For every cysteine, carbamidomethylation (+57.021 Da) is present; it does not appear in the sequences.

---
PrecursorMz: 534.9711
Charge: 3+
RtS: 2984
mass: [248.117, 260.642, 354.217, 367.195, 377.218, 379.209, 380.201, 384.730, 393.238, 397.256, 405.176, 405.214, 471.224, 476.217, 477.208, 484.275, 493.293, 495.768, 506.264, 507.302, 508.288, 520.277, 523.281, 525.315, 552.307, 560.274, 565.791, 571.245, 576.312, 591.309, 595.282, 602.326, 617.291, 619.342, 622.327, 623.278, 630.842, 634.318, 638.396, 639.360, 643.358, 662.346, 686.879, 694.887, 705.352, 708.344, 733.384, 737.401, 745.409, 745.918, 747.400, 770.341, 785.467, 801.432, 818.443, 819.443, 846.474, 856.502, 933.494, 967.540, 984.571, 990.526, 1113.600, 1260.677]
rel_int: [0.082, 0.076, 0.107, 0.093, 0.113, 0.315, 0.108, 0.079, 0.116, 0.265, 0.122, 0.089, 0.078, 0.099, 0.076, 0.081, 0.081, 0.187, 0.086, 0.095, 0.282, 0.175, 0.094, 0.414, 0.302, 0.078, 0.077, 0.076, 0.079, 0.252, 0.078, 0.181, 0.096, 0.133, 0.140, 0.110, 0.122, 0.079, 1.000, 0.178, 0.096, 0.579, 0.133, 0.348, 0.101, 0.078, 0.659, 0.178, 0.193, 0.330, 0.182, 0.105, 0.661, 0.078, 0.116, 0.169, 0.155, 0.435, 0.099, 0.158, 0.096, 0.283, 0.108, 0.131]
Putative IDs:
* ITKFEQAFLQHLK (prob. 99%)
Modifications: none
Precursor mass error: -0.9 ppm
Bond coverage: 10 of 12
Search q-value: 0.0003
Neutral mass: 1601.891 Da
Residues the ladder does not order: H11-K13
Fragment annotation:
- y3, 397.256
- y4, 525.315
- y5, 638.396
- y6, 785.467
- y6 2+, 393.238
- y7, 856.502
- y8, 984.571
- y9, 1113.600
- y10, 1260.677
- y10 2+, 630.842
- y11 2+, 694.887
- y12 2+, 745.409
- b5, 619.342
- b6, 747.400
- b7, 818.443
- y4-H2O, 507.302
- y4-NH3, 508.288
- y6-NH3 2+, 384.730
- y8-NH3, 967.540
- y8-NH3 2+, 484.275
- y10-NH3 2+, 622.327
- b5-NH3, 602.326
- int TKF, 377.218
- int LQH, 379.209
- int FEQ, 405.176
- int KFE, 405.214
- int FEQA, 476.217
- int TKFE, 506.264

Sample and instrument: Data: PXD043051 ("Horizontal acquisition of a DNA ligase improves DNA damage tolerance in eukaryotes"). Species sampled: Adineta vaga. Experimental condition: material: whole animal soluble protein extract. Peptides were generated by digestion with trypsin. Instrument: timsTOF Pro.